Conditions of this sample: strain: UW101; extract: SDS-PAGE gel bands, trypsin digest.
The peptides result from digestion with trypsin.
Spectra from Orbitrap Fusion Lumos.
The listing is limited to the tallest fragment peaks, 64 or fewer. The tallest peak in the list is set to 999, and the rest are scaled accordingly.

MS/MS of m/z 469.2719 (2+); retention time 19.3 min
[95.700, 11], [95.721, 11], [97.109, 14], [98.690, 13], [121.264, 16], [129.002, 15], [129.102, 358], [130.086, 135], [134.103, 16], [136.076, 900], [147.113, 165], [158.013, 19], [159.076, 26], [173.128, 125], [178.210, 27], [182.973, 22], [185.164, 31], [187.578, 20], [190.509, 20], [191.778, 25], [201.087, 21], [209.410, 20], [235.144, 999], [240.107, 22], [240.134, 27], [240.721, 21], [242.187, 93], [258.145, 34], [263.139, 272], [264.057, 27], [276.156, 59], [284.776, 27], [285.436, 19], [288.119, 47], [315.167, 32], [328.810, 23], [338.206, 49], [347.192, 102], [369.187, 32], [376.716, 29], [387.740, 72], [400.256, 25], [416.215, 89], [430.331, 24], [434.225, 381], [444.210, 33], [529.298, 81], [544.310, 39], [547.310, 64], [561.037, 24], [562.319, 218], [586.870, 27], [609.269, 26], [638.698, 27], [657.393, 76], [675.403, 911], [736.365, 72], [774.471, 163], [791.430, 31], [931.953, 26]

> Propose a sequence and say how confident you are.
YVLKSAEK
Conf.: near certain, 99%
Other candidates: none in contention

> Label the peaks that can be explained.
147.11 → y1
276.16 → y2
347.19 → y3
434.23 → y4
562.32 → y5
675.40 → y6
338.21 → y6^2+
774.47 → y7
387.74 → y7^2+
263.14 → b2
791.43 → b7
129.10 → y1-H2O
130.09 → y1-NH3
258.15 → y2-H2O
416.22 → y4-H2O
544.31 → y5-H2O
657.39 → y6-H2O
235.14 → a2
159.08 → SA internal
201.09 → AE internal
242.19 → LK internal
288.12 → SAE internal
400.26 → LKSA internal
136.08 → imm(Y)

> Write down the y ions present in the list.
y1, y2, y3, y4, y5, y6 and y7.

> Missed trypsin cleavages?
Total missed: 1 (after K4).

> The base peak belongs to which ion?
m/z 235.144 = a2; the first 2 residues (YV), charge 1+, minus CO.

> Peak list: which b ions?
b2 and b7.